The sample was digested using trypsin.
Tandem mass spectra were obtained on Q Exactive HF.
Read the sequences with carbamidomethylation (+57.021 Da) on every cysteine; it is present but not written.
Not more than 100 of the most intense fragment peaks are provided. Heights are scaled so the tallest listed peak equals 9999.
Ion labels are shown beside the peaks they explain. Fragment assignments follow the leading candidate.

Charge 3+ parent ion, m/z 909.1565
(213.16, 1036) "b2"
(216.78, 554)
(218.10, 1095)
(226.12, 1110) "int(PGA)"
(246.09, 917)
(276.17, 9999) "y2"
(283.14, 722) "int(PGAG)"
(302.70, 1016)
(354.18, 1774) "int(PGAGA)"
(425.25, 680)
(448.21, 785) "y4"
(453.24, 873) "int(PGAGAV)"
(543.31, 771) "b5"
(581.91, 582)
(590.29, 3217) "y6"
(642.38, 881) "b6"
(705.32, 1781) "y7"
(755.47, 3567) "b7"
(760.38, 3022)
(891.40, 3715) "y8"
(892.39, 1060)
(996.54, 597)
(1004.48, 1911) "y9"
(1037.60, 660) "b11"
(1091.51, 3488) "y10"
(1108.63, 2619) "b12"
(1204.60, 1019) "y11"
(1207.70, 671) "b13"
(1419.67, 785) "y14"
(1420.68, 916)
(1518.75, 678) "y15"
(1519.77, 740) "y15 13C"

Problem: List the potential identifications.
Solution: VLSDKVIPGAGAVVGSALSIWDAAGDTR [0.99]

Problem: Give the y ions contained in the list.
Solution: y2, y4, y6, y7, y8, y9, y10, y11, y14 and y15.

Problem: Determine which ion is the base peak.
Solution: The peak at m/z 276.17 comes from y2, that is, the last 2 residues (TR), charge 1+.

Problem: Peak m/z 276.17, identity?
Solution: Identity of m/z 276.17: y2 - the last 2 residues (TR), charge 1+.

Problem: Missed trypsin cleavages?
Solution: 1, C-terminal to K5.